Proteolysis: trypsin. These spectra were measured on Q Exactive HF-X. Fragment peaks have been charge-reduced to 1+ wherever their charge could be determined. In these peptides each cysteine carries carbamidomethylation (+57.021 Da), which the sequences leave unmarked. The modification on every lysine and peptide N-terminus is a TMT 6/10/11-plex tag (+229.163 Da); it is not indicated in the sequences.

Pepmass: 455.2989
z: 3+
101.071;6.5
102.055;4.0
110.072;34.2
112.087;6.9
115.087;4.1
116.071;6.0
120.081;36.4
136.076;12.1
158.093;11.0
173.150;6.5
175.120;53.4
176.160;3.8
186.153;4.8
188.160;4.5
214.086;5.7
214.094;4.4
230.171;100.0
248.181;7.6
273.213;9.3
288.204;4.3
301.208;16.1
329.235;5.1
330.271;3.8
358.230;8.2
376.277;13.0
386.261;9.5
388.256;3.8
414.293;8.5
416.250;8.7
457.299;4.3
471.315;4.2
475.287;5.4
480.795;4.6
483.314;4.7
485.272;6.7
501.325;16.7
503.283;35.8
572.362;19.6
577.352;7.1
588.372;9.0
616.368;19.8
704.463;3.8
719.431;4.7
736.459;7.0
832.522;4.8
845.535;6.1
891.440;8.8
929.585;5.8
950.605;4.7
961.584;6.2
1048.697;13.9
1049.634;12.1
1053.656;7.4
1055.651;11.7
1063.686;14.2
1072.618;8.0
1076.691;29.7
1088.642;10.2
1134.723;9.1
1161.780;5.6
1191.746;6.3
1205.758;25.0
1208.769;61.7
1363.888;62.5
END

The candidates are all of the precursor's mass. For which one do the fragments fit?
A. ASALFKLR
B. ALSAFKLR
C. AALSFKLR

B. Looking at matched b and y ions, we get 7 for A, 10 for B and 7 for C.

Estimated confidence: 99%
Ions assigned: 175.120 y(1), 288.204 y(2), 950.605 y(6), 1063.686 y(7), 301.208 b(1), 414.293 b(2), 501.325 b(3), 572.362 b(4), 719.431 b(5), 1076.691 b(6), 158.093 y(1)-NH3, 388.256 y(4)-NH3(2+), 483.314 b(3)-H2O, 273.213 a(1), 1048.697 a(6), 1363.888 parent, 112.087 immonium R-NH3, 120.081 immonium F, 230.171 intact tag